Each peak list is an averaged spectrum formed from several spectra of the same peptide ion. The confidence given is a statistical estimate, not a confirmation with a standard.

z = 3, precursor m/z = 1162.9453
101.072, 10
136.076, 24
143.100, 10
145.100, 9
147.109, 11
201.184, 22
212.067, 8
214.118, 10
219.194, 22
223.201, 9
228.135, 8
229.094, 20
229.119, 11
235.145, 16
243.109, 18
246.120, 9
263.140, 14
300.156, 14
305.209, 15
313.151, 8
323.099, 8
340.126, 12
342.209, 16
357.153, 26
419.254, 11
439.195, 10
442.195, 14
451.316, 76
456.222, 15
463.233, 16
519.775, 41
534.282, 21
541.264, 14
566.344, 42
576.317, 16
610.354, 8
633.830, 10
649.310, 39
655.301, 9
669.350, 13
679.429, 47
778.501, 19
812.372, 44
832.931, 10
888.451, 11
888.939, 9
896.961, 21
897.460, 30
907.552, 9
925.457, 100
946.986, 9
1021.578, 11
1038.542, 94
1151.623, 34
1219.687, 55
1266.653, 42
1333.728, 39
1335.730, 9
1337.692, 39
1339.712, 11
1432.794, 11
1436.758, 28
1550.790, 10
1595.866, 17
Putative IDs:
1. (itraq8)-NDDYLILDAVNNQVYVNPTNEVIDK(itraq8) (99%)
Mods: an iTRAQ 8-plex tag on the N-terminus and an iTRAQ 8-plex tag on K25
Theoretical neutral mass: 3485.8140 Da
Matched intensity: 75%
Bond coverage: 20 of 24
Organism: Escherichia coli
Residues the ladder does not order: N12-V14, P18-T19, N20-E21
Labelled peaks:
101.072, 10 = immonium Q
136.076, 24 = immonium Y
143.100, 10 = none
145.100, 9 = none
147.109, 11 = none
201.184, 22 = none
212.067, 8 = none
214.118, 10 = VN internal
219.194, 22 = none
223.201, 9 = none
228.135, 8 = QV internal
229.094, 20 = NN internal
229.119, 11 = LD internal
235.145, 16 = VY-CO internal
243.109, 18 = NQ internal
246.120, 9 = none
263.140, 14 = VY internal
300.156, 14 = LDA internal
305.209, 15 = whole tag
313.151, 8 = NPT internal
323.099, 8 = none
340.126, 12 = none
342.209, 16 = none
357.153, 26 = NNQ internal
419.254, 11 = b1
439.195, 10 = none
442.195, 14 = PTNE internal
451.316, 76 = y1
456.222, 15 = VNNQ internal
463.233, 16 = none
519.775, 41 = none
534.282, 21 = b2
541.264, 14 = PTNEV internal
566.344, 42 = y2
576.317, 16 = none
610.354, 8 = none
633.830, 10 = none
649.310, 39 = b3
655.301, 9 = none
669.350, 13 = none
679.429, 47 = y3
778.501, 19 = y4
812.372, 44 = b4
832.931, 10 = none
888.451, 11 = none
888.939, 9 = none
896.961, 21 = none
897.460, 30 = a5
907.552, 9 = none
925.457, 100 = b5
946.986, 9 = none
1021.578, 11 = y6
1038.542, 94 = b6
1151.623, 34 = b7
1219.687, 55 = y8
1266.653, 42 = b8
1333.728, 39 = y9
1335.730, 9 = none
1337.692, 39 = b9
1339.712, 11 = none
1432.794, 11 = y10
1436.758, 28 = b10
1550.790, 10 = b11
1595.866, 17 = y11

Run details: The material is from Escherichia coli. Fragmentation mode: HCD.